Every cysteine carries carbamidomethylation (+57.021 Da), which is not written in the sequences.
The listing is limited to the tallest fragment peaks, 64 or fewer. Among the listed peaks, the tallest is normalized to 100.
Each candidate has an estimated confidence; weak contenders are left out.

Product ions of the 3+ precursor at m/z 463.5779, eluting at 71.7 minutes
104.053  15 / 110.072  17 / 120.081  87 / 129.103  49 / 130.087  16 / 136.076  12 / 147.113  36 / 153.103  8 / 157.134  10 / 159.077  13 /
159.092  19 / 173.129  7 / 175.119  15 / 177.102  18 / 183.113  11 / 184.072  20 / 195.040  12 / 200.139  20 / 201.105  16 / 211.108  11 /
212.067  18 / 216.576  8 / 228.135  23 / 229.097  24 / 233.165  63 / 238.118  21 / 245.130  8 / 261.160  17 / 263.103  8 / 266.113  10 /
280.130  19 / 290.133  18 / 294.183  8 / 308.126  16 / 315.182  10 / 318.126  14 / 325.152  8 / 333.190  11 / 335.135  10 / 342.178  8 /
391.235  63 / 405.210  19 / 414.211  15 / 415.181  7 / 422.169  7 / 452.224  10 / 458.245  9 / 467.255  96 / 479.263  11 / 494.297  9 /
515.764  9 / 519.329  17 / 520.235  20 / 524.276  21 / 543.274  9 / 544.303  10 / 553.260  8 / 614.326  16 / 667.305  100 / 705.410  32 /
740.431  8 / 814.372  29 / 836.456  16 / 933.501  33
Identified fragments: y1 +K 147.113, y2 +F 294.183, y3 +P 391.235, y4 +K 519.329, y5 +W 705.410, y6 +M 836.456, y7 +P 933.501, y7^2 467.255, y8^2 +N 524.276, b2 +NN 229.097, b3 +L 342.178, y1-18 129.103, y1-17 130.087, y8-17^2 515.764, b2-17 212.067, b3-17 325.152, int NL-28 200.139, int NL 228.135, int PF 245.130, int MW-28 290.133, int WK 315.182, int MW 318.126, int PMW 415.181, int PMWK 543.274, immonium M 104.053, immonium F 120.081, immonium W 159.092
Peptide candidates: {"NNLNPMWKPFK": "99%"}
Modified residues: none | Molecular formula: C65H97N17O15S | Calculated monoisotopic mass: 1387.7071 Da | Precursor mass error: +3.4 ppm | Observed mass: 1387.712 Da

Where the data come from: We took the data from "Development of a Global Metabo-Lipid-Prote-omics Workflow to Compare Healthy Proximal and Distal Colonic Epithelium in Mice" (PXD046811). Derived from Mus musculus. Sample conditions: genotype: wild type; health: healthy. Proteolysis was carried out with trypsin. The measurements used Q Exactive HF-X as the mass spectrometer and HCD for fragmentation.